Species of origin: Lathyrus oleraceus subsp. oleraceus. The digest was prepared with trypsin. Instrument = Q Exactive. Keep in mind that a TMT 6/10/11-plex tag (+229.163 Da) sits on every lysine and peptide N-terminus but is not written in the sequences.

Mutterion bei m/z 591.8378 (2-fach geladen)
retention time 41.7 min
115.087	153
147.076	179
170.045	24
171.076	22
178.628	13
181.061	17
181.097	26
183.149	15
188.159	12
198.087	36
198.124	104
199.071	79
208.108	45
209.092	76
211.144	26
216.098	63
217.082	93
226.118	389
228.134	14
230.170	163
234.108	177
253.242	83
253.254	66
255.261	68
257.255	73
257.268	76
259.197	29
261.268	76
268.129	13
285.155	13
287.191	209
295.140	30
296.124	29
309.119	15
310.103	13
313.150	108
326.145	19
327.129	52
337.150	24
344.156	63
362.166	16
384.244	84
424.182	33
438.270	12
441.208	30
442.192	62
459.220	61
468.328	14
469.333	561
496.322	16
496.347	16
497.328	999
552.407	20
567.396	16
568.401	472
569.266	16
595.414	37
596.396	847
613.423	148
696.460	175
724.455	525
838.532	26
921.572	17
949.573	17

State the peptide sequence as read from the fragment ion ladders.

With m/z 591.8378 and charge 2+, the precursor has a neutral mass of 1181.661 Da.

Beginning at water plus a proton (19.018), read the y ions from the C-terminus:
y1 147.076: +128.058 = Q
y2 234.108: +87.032 = S
y3 362.166: +128.058 = Q
y4 459.220: +97.054 = P
The whole peptide (MH+) lies 723.45 above the last y ion, matching an unread stretch

b series, N-terminal end first, starting from the mass of a proton (1.007):
b1 287.191: +286.184 = G with the terminal +229.16
b2 384.244: +97.053 = P
b3 497.328: +113.084 = L/I
b4 596.396: +99.068 = V
b5 724.455: +128.059 = Q
b7 949.573: +225.118 = a gap that could be P + Q
(MH+ - H2O) less the final b ion: 215.08 = a gap that could be N + T, or Q + S

The matched peptide reads GPLVQPQSQ and has a calculated mass of 1181.661 Da. The mass differences alone cannot distinguish L from I.

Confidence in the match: 0.99
Ions assigned: 147.08: y1, 183.15: PL-CO internal, 198.12: QP-CO internal, 211.14: PL internal, 216.10: y2-H2O, 217.08: y2-NH3, 226.12: QP internal, 228.13: VQ internal, 230.17: intact tag, 234.11: y2, 259.20: a1, 287.19: b1, 295.14: PQS-H2O internal, 313.15: PQS internal, 344.16: y3-H2O, 362.17: y3, 384.24: b2, 438.27: PLVQ internal, 441.21: y4-H2O, 442.19: y4-NH3, 459.22: y4, 469.33: a3, 497.33: b3, 568.40: a4, 569.27: y5-H2O, 596.40: b4, 696.46: a5, 724.46: b5, 921.57: a7, 949.57: b7